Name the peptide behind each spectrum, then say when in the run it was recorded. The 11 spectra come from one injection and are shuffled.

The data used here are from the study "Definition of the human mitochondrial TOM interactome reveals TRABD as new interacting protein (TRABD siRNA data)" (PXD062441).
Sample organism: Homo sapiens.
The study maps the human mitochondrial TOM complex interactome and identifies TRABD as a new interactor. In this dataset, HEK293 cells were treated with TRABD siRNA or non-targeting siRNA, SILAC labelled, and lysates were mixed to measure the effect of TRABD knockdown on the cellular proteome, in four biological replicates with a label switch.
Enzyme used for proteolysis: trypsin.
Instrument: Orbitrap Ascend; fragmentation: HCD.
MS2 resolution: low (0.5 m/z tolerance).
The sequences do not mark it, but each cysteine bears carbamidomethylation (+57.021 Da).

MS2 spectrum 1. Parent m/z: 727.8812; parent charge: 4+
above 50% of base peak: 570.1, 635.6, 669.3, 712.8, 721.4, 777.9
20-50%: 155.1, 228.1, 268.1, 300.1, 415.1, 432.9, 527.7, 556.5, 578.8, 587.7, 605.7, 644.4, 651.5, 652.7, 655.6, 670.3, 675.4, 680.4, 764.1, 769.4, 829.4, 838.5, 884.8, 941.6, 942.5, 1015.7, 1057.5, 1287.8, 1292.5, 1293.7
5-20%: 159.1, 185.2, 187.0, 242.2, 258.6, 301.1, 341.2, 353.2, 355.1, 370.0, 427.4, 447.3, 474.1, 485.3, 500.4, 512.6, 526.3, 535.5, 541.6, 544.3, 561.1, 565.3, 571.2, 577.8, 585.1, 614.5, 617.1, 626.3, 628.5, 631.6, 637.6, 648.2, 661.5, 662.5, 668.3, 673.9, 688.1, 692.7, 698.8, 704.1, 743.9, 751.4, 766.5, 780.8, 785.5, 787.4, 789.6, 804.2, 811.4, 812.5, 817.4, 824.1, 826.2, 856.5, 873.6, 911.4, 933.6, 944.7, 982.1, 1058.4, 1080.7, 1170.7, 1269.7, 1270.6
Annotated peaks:
155.1: y1
228.1: b2
485.3: y4
544.3: b11++
644.4: b13++
669.3: y6
670.3: y6 isotope
721.4: b15++
777.9: b16++
811.4: y7-H2O or y15++
829.4: y7
911.4: y17++ or b9-H2O
942.5: y8
1057.5: y9
1058.4: y9 isotope
1170.7: y10
1269.7: b13-H2O
1270.6: b13-NH3 or b25++
1287.8: b13
Candidate: QVASHVGLHSASIPGILALDLCPSDTNK[+8.0142] - near certain
Eluted at 65.7 min

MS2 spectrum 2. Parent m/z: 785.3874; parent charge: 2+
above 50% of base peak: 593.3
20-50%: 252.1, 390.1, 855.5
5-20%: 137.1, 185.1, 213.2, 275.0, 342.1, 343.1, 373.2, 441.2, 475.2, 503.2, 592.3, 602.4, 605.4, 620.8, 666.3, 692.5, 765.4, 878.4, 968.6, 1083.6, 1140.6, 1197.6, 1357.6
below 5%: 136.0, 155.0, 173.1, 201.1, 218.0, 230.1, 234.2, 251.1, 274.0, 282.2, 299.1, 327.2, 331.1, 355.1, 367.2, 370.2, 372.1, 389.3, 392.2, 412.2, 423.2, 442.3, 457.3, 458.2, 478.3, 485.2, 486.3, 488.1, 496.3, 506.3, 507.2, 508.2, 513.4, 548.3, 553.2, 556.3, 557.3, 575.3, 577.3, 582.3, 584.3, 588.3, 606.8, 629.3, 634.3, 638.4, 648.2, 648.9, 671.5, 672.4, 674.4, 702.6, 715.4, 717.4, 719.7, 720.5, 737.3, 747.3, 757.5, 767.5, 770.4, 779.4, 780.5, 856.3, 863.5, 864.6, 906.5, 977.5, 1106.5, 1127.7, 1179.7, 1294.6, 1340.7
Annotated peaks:
136.0: Imm-Y
137.1: y1-H2O
185.1: a2
213.2: b2
234.2: y2-H2O
252.1: y2
367.2: y3
373.2: b3
412.2: b4-H2O
478.3: y4-H2O
496.3: y4
575.3: y5-H2O
584.3: b6-H2O
593.3: y5
602.4: b6
674.4: y6-H2O
692.5: y6
715.4: b7
855.5: y7
878.4: b8
968.6: y8
977.5: b9
1083.6: y9
1140.6: y10
1179.7: y11-H2O
1197.6: y11
1340.7: y12-NH3
1357.6: y12
Candidate: VLCGGDIYVPEDPK[+8.0142] - near certain
Eluted at 47.0 min

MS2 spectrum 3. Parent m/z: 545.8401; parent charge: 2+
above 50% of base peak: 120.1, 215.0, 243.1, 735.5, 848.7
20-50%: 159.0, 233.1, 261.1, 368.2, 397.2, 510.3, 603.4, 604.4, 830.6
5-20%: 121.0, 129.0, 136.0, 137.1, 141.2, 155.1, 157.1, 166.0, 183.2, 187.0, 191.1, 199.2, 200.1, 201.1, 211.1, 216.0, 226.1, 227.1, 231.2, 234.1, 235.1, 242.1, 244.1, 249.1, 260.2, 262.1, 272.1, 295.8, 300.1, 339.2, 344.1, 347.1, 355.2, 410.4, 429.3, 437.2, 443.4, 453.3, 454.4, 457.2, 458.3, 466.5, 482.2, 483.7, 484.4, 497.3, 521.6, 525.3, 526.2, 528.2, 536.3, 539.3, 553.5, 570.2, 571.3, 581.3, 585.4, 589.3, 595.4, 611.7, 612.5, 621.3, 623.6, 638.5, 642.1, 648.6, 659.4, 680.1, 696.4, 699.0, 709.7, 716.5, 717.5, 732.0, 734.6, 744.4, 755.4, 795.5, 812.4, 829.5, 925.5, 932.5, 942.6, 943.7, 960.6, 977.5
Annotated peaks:
155.1: y1
159.0: Imm-W
215.0: a2
243.1: b2
339.2: y3
368.2: y6++
453.3: b4
525.3: y4
526.2: y4 isotope
621.3: y5-NH3
638.5: y5
735.5: y6
848.7: y7
960.6: y8-NH3
977.5: y8
Candidate: LELPLWLAK[+8.0142] - near certain
Eluted at 67.6 min

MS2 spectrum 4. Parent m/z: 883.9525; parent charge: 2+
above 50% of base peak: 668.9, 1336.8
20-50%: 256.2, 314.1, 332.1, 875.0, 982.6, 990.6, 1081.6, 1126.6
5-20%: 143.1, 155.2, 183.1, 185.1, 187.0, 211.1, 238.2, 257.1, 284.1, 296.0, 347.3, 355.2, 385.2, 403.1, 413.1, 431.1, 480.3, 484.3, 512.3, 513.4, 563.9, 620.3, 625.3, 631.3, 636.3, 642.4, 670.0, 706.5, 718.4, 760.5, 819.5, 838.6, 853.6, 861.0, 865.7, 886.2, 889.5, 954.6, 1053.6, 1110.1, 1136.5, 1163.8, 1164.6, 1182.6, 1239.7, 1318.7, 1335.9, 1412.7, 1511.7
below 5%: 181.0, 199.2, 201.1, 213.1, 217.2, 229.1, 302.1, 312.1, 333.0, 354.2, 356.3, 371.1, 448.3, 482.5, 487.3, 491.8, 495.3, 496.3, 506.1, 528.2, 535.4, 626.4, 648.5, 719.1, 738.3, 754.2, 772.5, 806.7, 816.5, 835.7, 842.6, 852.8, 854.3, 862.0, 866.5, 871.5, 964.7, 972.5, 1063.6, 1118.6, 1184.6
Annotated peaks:
155.2: y1
199.2: b2-H2O
217.2: b2
238.2: y2-H2O
256.2: y2
314.1: b3-H2O
332.1: b3
355.2: y3
356.3: y3 isotope
403.1: a4
413.1: b4-H2O
431.1: b4
484.3: y4
528.2: b5
563.9: y9++
620.3: y10++
631.3: y5
668.9: y11++
718.4: y12++
819.5: y14++
871.5: y7-H2O
875.0: precursor-H2O++
889.5: y7
972.5: y8-H2O
990.6: y8
1118.6: b10-H2O
1126.6: y9
1136.5: b10
1239.7: y10
1318.7: y11-H2O
1336.8: y11
1412.7: b12
1511.7: b13
Candidate: ESDVPLK[+8.0142]TEEFEVTK[+8.0142] - near certain
Eluted at 45.8 min

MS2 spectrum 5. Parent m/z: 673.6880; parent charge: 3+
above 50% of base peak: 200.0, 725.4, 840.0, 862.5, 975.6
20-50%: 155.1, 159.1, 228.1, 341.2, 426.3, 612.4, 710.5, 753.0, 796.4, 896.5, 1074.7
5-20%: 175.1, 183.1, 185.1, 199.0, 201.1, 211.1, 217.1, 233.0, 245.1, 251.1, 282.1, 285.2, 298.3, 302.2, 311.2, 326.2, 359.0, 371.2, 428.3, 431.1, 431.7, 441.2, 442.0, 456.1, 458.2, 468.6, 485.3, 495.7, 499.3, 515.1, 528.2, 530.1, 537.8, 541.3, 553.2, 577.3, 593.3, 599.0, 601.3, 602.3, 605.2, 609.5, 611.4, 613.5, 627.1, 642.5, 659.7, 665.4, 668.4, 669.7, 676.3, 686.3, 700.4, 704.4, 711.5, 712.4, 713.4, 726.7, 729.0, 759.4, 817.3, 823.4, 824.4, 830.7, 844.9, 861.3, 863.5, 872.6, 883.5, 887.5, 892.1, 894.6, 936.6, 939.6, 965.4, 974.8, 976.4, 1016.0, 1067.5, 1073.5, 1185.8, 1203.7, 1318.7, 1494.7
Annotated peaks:
159.1: Imm-W
185.1: y1
200.0: a2
211.1: b2-NH3
228.1: b2
298.3: y2
341.2: b3
426.3: y3
428.3: b4
431.7: y7++
537.8: y9++
541.3: y4
602.3: y10++
612.4: y5
613.5: y5 isotope
704.4: b12++
725.4: y6
753.0: y12++
796.4: y13++
840.0: y14++
861.3: b15++
862.5: y7
863.5: y7 isotope
896.5: y15++
975.6: y8
1074.7: y9
1203.7: y10
1318.7: y11
Candidate: NLLSSWDEVIHIADQLR[+10.0083] - near certain
Eluted at 74.3 min

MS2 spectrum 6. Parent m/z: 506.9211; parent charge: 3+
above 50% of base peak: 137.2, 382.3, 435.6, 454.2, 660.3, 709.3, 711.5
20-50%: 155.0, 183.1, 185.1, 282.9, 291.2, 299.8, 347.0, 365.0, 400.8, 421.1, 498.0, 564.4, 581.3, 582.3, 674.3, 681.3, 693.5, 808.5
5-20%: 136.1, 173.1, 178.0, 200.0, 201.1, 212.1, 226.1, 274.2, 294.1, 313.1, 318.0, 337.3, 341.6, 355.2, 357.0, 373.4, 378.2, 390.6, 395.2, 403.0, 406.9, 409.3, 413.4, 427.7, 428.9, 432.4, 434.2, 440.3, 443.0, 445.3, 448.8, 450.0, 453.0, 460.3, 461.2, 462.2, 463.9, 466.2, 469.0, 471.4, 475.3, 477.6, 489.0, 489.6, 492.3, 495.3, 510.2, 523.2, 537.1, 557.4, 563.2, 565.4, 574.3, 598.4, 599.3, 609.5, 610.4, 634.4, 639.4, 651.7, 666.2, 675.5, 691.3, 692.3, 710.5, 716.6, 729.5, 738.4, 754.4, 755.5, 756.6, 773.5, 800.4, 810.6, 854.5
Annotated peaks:
136.1: Imm-Y
137.2: y1-H2O
155.0: y1
200.0: b2
291.2: y2
337.3: b3
355.2: b6++
454.2: y3
466.2: b4
581.3: b5
660.3: y10++
709.3: b6
710.5: b6 isotope
711.5: y5
808.5: b7
810.6: y6
Candidate: AQHEDQVEQYK[+8.0142]K[+8.0142] - near certain
Eluted at 15.0 min

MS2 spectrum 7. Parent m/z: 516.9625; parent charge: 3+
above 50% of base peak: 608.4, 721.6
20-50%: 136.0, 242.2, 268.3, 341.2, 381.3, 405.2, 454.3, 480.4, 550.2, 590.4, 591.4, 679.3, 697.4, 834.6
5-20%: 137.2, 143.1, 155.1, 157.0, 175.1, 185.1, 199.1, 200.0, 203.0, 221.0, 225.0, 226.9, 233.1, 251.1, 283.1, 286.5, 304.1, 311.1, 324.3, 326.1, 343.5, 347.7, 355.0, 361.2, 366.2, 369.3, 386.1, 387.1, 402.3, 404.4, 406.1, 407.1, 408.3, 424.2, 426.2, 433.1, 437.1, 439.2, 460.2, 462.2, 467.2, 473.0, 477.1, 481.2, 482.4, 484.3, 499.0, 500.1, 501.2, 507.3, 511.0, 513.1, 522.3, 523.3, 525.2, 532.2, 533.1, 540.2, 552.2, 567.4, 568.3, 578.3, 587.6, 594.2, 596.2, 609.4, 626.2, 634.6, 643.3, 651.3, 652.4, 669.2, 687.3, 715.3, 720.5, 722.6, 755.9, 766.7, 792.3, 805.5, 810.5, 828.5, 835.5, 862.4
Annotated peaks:
136.0: Imm-Y
155.1: y1
175.1: a2
185.1: b2-H2O
203.0: b2
268.3: y2
381.3: y3
387.1: b4-H2O
405.2: b4
406.1: b4 isotope
480.4: y4
550.2: b5-H2O
568.3: b5
608.4: y5
609.4: y5 isotope
715.3: b6
721.6: y6
722.6: y6 isotope
834.6: y7
835.5: y7 isotope
Candidate: TTSDYFLLQVLLK[+8.0142] - near certain
Eluted at 72.7 min

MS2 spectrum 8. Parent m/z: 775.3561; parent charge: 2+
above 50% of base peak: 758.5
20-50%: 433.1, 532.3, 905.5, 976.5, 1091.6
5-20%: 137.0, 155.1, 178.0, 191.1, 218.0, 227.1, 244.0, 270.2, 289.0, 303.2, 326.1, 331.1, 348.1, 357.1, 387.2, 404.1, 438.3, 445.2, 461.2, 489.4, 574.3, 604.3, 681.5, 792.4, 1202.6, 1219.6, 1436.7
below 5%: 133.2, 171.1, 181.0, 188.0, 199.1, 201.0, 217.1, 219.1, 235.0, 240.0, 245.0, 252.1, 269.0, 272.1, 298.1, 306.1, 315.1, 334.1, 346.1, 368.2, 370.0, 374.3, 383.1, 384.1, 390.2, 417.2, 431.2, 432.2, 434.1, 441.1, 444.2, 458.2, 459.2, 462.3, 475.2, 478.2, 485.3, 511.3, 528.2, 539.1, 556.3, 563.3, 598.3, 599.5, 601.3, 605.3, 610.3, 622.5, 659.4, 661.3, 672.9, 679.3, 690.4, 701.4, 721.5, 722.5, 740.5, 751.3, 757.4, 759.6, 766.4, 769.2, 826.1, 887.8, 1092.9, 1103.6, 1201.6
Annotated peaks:
155.1: y1
171.1: b2
270.2: y2
303.2: a3
331.1: b3
431.2: a4
433.1: y3
434.1: y3 isotope
441.1: b4-H2O
459.2: b4
532.3: y4
556.3: b5-H2O
574.3: b5
661.3: y5
758.5: y6
759.6: y6 isotope
792.4: b7
905.5: y7
976.5: y8
1091.6: y9
1201.6: y10-H2O
1202.6: y10-NH3
1219.6: y10
1436.7: y12
Candidate: LGCQDAFPEVYDK[+8.0142] - near certain
Eluted at 46.5 min

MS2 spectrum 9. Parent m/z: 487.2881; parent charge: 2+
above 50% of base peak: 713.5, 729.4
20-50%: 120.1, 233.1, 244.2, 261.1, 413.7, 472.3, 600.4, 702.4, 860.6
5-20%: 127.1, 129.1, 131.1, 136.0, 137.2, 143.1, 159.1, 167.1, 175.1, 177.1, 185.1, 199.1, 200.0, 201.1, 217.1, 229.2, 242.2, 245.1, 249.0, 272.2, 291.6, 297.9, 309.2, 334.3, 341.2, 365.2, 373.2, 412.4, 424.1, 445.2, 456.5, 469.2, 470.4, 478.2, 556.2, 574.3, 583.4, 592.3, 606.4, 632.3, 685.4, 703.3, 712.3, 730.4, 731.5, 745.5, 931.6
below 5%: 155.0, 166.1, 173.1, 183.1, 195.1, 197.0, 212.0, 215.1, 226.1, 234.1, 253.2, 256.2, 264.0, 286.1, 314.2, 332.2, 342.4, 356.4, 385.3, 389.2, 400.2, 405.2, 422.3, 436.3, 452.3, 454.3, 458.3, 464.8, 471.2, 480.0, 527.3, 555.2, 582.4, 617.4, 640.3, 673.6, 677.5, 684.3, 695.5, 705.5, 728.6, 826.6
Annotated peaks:
120.1: Imm-F
167.1: y1-H2O
185.1: y1
233.1: a2
244.2: b2-NH3
261.1: b2
272.2: y2
356.4: b3-H2O
373.2: y3
454.3: y4-H2O
472.3: y4
600.4: y5
685.4: b6-NH3
702.4: b6
703.3: b6 isotope
713.5: y6
860.6: y7
Candidate: IFLQVTSR[+10.0083] - near certain
Eluted at 41.9 min

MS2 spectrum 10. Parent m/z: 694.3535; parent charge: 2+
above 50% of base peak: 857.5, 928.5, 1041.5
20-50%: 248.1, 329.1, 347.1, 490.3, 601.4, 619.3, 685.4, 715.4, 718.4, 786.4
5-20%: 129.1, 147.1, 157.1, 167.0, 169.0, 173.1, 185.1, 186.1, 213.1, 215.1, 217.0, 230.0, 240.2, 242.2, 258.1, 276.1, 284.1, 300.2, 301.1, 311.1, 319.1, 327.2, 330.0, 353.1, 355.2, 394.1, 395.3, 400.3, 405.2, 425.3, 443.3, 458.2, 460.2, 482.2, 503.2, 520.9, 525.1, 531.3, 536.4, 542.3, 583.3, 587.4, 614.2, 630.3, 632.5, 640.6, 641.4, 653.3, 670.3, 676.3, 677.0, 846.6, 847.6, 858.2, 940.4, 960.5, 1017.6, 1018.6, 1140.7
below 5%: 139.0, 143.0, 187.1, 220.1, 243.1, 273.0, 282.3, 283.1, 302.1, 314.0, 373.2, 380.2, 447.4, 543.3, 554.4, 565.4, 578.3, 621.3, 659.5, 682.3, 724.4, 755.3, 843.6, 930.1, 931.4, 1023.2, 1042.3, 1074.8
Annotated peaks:
185.1: y1
220.1: a2
230.0: b2-H2O
242.2: y2
248.1: b2
319.1: a3
329.1: b3-H2O
347.1: b3
405.2: y3
460.2: b4
503.2: a5
531.3: b5
583.3: y5-H2O
601.4: y5
685.4: precursor-H2O++
715.4: y6
786.4: y7
857.5: y8
928.5: y9
1041.5: y10
1042.3: y10 isotope
1140.7: y11
Candidate: CSVLAAANPVYGR[+10.0083] - near certain
Eluted at 44.0 min

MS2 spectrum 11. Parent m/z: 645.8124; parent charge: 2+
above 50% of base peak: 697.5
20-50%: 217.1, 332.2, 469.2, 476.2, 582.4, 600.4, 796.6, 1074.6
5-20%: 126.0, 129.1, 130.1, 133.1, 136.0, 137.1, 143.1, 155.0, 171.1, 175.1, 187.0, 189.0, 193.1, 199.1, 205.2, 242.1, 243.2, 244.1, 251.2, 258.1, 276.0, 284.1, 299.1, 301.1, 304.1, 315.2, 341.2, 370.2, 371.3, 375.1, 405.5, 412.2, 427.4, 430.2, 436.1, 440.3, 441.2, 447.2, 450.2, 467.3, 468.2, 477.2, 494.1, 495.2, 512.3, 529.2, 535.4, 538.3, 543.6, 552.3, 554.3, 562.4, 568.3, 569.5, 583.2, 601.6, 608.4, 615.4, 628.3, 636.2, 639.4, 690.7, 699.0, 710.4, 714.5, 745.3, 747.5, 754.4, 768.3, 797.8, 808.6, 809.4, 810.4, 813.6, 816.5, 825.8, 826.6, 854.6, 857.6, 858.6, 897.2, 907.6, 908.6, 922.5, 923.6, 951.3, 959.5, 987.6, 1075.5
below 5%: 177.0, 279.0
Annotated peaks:
136.0: Imm-Y
189.0: a2
199.1: b2-H2O
217.1: b2
242.1: y2
304.1: a3
332.2: b3
370.2: y3
467.3: a4
469.2: y4
495.2: b4
582.4: y5
583.2: y5 isotope
697.5: y6
796.6: y7
959.5: y8
1074.6: y9
1075.5: y9 isotope
Candidate: SEDYVDIVQGR[+10.0083] - near certain
Eluted at 42.8 min